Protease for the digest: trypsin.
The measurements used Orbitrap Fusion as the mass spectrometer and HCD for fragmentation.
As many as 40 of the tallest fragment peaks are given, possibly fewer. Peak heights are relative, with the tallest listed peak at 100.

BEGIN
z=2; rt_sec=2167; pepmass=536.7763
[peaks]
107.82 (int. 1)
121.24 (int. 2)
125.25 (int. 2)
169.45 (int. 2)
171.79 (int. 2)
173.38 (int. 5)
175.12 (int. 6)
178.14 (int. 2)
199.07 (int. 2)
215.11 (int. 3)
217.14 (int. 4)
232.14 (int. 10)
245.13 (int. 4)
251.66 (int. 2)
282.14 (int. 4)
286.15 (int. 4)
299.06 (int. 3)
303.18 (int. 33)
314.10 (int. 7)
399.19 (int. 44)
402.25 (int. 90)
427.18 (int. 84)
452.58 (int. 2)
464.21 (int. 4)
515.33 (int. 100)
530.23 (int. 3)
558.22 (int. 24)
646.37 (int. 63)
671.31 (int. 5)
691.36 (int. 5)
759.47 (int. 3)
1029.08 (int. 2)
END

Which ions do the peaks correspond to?
y(1) +R: 175.12
y(2) +G: 232.14
y(3) +A: 303.18
y(4) +V: 402.25
y(5) +I: 515.33
y(6) +M: 646.37
b(2) +[Gln->pyro-Glu]-QS: 199.07
b(3) +D: 314.10
b(4) +L: 427.18
b(5) +M: 558.22
b(6) +I: 671.31
y(2)-17: 215.11
y(3)-17: 286.15
a(4): 399.19
a(5): 530.23
int LM-28: 217.14
int LM: 245.13

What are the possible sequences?
[Gln->pyro-Glu]-QSDLMIVAGR
P(correct): 99%